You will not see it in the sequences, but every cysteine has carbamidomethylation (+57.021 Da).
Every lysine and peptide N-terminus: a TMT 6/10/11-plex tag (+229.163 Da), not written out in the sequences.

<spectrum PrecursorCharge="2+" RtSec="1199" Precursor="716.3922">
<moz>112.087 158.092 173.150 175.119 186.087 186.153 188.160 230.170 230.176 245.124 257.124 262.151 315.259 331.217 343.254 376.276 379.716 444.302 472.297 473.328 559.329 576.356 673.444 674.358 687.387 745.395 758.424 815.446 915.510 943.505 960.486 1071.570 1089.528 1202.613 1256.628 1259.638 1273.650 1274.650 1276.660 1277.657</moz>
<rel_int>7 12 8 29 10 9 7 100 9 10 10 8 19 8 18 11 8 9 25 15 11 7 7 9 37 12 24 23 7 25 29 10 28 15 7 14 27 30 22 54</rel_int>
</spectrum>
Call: LESQAGQQVSR, probability 99%
Modified residues: only the fixed ones
Molecular formula: C56[13C]4H103N18[15N]O21
Monoisotopic mass: 1430.7680 Da
Error: +1.3 ppm
Bonds covered: 10 of 10
Observed mass: 1430.770 Da
Interpreted peaks:
112.09	imm R-NH3
158.09	y1-NH3+
175.12	y1+
186.09	int GQ
230.17	tag ion
245.12	y2-NH3+
257.12	int QQ
262.15	y2+
315.26	a1+
343.25	b1+
444.30	a2+
472.30	b2+
559.33	b3+
674.36	y6+
687.39	b4+
745.40	y7+
758.42	b5+
815.45	b6+
915.51	a7+
943.51	b7+
960.49	y9+
1071.57	b8+
1089.53	y10+

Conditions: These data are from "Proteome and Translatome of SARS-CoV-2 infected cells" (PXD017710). Sample origin: Homo sapiens. The peptides come from proteins digested with trypsin. Precursors were fragmented using HCD; instrument: Q Exactive HF.